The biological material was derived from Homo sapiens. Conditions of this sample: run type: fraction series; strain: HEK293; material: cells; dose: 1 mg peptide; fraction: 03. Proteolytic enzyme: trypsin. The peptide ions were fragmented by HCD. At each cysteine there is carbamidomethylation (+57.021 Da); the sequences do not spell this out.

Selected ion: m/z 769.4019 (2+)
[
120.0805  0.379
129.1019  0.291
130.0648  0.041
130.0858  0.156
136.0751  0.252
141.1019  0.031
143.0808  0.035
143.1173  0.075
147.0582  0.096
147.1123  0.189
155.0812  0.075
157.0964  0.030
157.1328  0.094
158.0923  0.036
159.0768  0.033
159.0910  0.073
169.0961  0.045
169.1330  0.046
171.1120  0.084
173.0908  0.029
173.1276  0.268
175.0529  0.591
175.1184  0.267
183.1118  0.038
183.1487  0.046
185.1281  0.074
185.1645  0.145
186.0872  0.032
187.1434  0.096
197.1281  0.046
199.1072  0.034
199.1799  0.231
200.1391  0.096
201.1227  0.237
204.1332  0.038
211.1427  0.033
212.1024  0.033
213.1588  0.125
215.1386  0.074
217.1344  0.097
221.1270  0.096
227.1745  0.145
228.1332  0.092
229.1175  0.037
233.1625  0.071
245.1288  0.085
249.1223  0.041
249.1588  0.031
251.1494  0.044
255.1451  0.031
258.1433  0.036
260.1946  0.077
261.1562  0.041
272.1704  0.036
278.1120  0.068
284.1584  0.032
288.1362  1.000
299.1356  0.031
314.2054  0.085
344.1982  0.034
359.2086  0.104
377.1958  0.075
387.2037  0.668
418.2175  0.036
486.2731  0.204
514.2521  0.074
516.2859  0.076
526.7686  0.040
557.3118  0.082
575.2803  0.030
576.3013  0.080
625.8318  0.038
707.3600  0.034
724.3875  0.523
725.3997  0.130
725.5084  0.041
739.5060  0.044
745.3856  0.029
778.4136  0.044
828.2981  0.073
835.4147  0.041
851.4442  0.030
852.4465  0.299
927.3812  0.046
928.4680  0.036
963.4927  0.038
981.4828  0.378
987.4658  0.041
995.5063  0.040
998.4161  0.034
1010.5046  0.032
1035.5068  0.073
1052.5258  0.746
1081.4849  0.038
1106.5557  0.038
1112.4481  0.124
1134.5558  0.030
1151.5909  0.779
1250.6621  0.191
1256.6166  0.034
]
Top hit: (carb)-MLVVAEQPLHAMR
Est. probability: 0.99
Formula: C66H112N20O18S2; Mass error: -0.8 ppm; Intensity explained: 57%; Precursor neutral mass: 1536.789 Da
Peak labels:
288.14  b2
1151.59  y10
1052.53  y9
387.20  b3
175.05  b1
724.39  y6
981.48  y8
852.45  y7
175.12  y1
486.27  b4
1250.66  y11
185.16  int LV-CO
213.16  int LV
359.21  a3
147.06  a1
171.11  int VA
557.31  b5
576.30  y10++
143.12  int VA-CO
377.20  y3
514.25  y4
1035.51  y9-NH3
183.15  int PL-CO
251.15  int LH
835.41  y7-NH3
526.77  y9++
625.83  y11++
418.22  y7-NH3++
158.09  y1-NH3
707.36  y6-NH3
211.14  int PL
1134.56  y10-NH3